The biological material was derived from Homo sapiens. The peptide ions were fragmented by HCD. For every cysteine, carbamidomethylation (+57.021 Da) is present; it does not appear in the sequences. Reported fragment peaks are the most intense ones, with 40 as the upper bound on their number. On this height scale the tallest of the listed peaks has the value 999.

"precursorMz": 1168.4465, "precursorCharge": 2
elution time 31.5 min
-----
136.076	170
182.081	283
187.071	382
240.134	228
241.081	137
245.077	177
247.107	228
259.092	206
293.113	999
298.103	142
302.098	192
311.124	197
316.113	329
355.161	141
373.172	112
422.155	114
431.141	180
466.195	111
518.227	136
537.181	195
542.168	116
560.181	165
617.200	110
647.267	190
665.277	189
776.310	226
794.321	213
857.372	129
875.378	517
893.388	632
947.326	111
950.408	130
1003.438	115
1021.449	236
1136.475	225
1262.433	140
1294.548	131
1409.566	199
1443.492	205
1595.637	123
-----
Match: EKDYEEVGADSADGEDEGEEY
Estimated probability: 0.99
Next best: -
Modified residues: none; Theoretical neutral mass: 2334.8772 Da; Intensity explained: 87%; Backbone bonds with an ion: 12 of 20; Protein's organism: Homo sapiens; Neutral mass: 2334.878 Da; Order not shown by the fragments: E1-D3, Y4-E5, S11-A12, G14-E15, D16-E19
Fragment assignments: imm. Y at 136.076, y1 at 182.081, int(AD) at 187.071, b2-H2O at 240.134, int(EE-H2O) at 241.081, int(ED) at 245.077, int(EE) at 259.092, y2-H2O at 293.113, int(EGE-H2O) at 298.103, int(DGE) at 302.098, y2 at 311.124, int(EGE) at 316.113, b3-H2O at 355.161, b3 at 373.172, y3-H2O at 422.155, int(GEDE) at 431.141, b4-H2O at 518.227, int(DYEE) at 537.181, b5-H2O at 647.267, b5 at 665.277, b6-H2O at 776.310, b6 at 794.321, b7-H2O at 875.378, b7 at 893.388, b8 at 950.408, b9-H2O at 1003.438, b9 at 1021.449, b10 at 1136.475, b12 at 1294.548, b13 at 1409.566, y14 at 1443.492, b15 at 1595.637